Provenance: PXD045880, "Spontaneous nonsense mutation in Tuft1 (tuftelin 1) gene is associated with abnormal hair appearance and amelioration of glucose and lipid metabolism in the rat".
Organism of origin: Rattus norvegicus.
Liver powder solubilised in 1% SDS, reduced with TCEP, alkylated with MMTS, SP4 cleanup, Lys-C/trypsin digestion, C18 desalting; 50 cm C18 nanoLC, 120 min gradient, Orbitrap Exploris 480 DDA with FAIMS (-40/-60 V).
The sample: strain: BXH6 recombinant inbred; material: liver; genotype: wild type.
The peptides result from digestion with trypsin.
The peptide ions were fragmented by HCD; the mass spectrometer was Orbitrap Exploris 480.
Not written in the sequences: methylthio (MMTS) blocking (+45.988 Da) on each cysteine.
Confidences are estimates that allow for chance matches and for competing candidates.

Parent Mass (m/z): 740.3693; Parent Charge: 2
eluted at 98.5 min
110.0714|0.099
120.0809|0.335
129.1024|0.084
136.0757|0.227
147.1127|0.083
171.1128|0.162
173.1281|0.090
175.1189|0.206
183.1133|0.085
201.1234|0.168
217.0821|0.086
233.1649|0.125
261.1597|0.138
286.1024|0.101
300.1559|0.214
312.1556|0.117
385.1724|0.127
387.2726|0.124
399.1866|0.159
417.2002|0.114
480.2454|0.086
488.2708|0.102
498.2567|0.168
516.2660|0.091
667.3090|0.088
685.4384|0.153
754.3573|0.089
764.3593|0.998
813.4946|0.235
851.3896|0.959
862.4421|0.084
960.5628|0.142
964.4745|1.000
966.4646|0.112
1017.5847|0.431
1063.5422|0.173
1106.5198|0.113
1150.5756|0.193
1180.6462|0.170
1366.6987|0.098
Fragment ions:
y(1) 175.1189
y(5) 667.3090
y(6) 764.3593
y(7) 851.3896
y(8) 964.4745
y(9) 1063.5422
y(10) 1150.5756
b(2) 201.1234
b(4) 417.2002
b(5) 516.2660
b(2)-H2O 183.1133
b(3)-H2O 312.1556
b(4)-H2O 399.1866
b(5)-H2O 498.2567
a(2) 173.1281
a(5) 488.2708
SE internal 217.0821
imm(F) 120.0809
Ranked matches:
* LSESVLSPPCFVR [0.99]
Modifications: only the fixed ones | Elemental formula: C65H106N16O19S2 | Matched intensity: 62% | Bonds covered: 8 of 12 | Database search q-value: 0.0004 | Species: Rattus norvegicus
Probably co-isolated: LGEYGFQNALIVR/2 at m/z 740.41, with b(2) 171.1128, b(3) 300.1559, y(3) 387.2726, y(6) 685.4384, y(7) 813.4946, y(8) 960.5628, y(9) 1017.5847, y(10) 1180.6462